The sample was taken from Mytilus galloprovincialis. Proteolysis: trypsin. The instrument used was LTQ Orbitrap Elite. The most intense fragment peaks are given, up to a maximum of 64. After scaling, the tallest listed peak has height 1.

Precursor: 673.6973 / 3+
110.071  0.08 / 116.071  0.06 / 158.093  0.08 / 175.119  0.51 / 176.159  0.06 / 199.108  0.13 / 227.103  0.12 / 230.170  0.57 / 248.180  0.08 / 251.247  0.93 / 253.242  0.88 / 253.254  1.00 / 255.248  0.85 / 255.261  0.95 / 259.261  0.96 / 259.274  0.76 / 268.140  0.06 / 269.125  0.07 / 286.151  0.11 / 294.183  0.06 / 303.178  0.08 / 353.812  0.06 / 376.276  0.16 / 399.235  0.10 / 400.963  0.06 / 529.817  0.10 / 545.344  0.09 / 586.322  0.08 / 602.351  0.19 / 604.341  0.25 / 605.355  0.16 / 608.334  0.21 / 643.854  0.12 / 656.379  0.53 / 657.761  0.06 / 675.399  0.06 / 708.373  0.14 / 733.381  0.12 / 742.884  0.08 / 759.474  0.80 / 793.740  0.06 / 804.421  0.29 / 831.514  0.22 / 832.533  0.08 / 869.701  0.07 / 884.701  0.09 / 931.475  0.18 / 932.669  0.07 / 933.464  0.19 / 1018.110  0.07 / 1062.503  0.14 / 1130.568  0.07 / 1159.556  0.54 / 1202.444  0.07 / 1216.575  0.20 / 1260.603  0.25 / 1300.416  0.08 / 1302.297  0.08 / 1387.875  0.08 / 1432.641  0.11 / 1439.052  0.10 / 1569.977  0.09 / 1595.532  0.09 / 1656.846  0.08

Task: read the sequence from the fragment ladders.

Neutral precursor mass: 2018.070 Da, from m/z 673.6973 at charge 3+.

y ladder from the C-terminus, baseline water + proton = 19.018:
y1 175.119: +156.101 = R
y2 303.178: +128.059 = Q
y ion 604.341: +301.163 = a gap that this step does not resolve
y ion 733.381: +129.040 = E
y ion 804.421: +71.040 = A
y ion 933.464: +129.043 = E
y ion 1062.503: +129.039 = E
y ion 1159.556: +97.053 = P
y ion 1260.603: +101.047 = T
y ion 1432.641: +172.038 = a gap, perhaps D + G
Taking the last y ion from MH+ leaves 586.44 = K(+229.16) with the terminal +229.16

These singly charged ions give only part of the sequence: [+229.1629]-K[+229.1629][gap 172.038]TPEEAE[gap 301.163]QR.

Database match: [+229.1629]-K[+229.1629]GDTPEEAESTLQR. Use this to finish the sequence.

GD weighs 172.048, for the gap of 172.038.
STL weighs 301.164, for the gap of 301.163.
Its calculated mass is 2018.069 Da, and the precursor gives 2018.070.

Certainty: secure, 99%
Explained peaks: {"y1": 175.119, "y2": 303.178, "y5": 604.341, "y6": 733.381, "y7": 804.421, "y8": 933.464, "y9": 1062.503, "y10": 1159.556, "y11": 1260.603, "y13": 1432.641, "b3": 759.474, "b7^2": 608.334, "b8^2": 643.854, "b9^2": 708.373, "y1-NH3": 158.093, "y2-NH3": 286.151, "y3-NH3": 399.235, "b10-H2O^2": 742.884, "cleaved tag": 230.170}